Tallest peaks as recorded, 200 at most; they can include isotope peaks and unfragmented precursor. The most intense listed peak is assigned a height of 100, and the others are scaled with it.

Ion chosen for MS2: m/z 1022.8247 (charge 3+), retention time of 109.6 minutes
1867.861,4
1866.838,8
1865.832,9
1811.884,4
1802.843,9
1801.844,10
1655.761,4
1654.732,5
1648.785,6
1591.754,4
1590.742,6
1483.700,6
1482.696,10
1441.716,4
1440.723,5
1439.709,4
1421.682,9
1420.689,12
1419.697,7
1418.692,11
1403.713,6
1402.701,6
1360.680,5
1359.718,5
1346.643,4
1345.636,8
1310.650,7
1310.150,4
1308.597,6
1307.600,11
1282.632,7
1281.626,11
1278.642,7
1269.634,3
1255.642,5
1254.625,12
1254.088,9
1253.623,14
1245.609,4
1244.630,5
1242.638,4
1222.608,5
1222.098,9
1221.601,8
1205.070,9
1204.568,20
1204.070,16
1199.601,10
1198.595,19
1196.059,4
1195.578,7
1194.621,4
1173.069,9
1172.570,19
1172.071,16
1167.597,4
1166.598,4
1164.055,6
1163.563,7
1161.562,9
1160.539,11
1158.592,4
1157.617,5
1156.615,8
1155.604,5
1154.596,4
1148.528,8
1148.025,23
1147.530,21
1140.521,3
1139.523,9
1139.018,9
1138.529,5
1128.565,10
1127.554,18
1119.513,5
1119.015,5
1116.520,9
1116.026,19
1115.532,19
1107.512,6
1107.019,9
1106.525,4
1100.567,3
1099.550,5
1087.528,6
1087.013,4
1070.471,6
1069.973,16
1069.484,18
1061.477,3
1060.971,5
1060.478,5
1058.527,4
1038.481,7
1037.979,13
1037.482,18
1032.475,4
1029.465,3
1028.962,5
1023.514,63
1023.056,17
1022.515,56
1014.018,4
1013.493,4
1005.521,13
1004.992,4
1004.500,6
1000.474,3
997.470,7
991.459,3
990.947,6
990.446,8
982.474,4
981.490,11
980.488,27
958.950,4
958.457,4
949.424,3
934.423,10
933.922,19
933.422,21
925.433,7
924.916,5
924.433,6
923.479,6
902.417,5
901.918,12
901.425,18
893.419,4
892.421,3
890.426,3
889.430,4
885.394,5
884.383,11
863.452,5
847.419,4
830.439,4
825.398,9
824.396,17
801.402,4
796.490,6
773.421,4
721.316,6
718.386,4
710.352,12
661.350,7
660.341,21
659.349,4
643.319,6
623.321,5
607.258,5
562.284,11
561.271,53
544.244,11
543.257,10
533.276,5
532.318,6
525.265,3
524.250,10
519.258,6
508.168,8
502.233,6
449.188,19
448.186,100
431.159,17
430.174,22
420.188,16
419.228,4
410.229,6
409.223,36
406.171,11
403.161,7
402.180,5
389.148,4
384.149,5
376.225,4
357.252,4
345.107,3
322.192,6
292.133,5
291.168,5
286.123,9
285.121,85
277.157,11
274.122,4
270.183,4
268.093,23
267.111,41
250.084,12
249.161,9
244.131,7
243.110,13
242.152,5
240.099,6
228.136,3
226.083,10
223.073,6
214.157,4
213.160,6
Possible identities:
* [+42.0106]-NQYLVLGVGTNPNGDHM[+15.9949]AFGVNSVDSFR: 70%
* something else: 30%
Precursor neutral mass: 3065.452 Da
Matched peaks: 213.160 internal LV, 249.161 internal YL-CO, 267.111 b2-H2O, 268.093 b2-NH3, 270.183 internal VLG, 277.157 internal YL, 285.121 b2, 286.123 b2 isotope, 292.133 internal QY, 322.192 y2, 376.225 internal YLV, 409.223 y3, 410.229 y3 isotope, 420.188 a3, 430.174 b3-H2O, 431.159 b3-NH3, 448.186 b3, 449.188 b3 isotope, 524.250 y4, 533.276 a4, 543.257 b4-H2O, 544.244 b4-NH3, 561.271 b4, 623.321 y5, 643.319 b5-NH3, 660.341 b5, 661.350 b5 isotope, 710.352 y6, 773.421 b6, 824.396 y7, 825.398 y7 isotope, 901.425 y17-CH4SO++, 924.916 y17-NH3++, 933.422 y17++, 933.922 y17++ isotope, 934.423 y17++ 2nd isotope, 980.488 y9, 981.490 y9 isotope, 990.446 y18++, 990.947 y18++ isotope, 1037.482 y20-CH4SO++, 1037.979 y20-CH4SO++ isotope, 1038.481 y20-CH4SO++ 2nd isotope, 1060.478 y20-H2O++, 1060.971 y20-H2O++ isotope, 1061.477 y20-H2O++ 2nd isotope, 1069.484 y20++, 1087.013 y21-CH4SO++, 1115.532 y22-CH4SO++, 1116.026 y22-CH4SO++ isotope, 1116.520 y22-CH4SO++ 2nd isotope, 1119.015 y21++, 1119.513 y21++ isotope, 1127.554 y10, 1128.565 y10 isotope, 1138.529 y22-H2O++, 1139.018 y22-NH3++, 1139.523 y22-NH3++ isotope, 1147.530 y22++, 1148.025 y22++ isotope, 1148.528 y22++ 2nd isotope, 1172.071 y23-CH4SO++, 1172.570 y23-CH4SO++ isotope, 1173.069 y23-CH4SO++ 2nd isotope, 1198.595 y11, 1199.601 y11 isotope, 1204.070 y23++, 1204.568 y23++ isotope, 1205.070 y23++ 2nd isotope, 1281.626 y12-CH4SO, 1282.632 y12-CH4SO isotope, 1310.150 y25++, 1310.650 y25++ isotope, 1345.636 y12, 1346.643 y12 isotope, 1418.692 y13-CH4SO, 1419.697 y13-CH4SO isotope, 1420.689 y13-CH4SO 2nd isotope, 1421.682 y13-CH4SO 3rd isotope, 1482.696 y13, 1483.700 y13 isotope, 1590.742 y15-CH4SO, 1591.754 y15-CH4SO isotope, 1654.732 y15, 1801.844 y17-CH4SO, 1802.843 y17-CH4SO isotope, 1865.832 y17, 1866.838 y17 isotope

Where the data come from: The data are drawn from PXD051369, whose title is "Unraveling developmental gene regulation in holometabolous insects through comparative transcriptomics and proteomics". This sample is of Bombyx mori origin. Proteins were proteolysed with trypsin. Instrument: Orbitrap Exploris 480, HCD.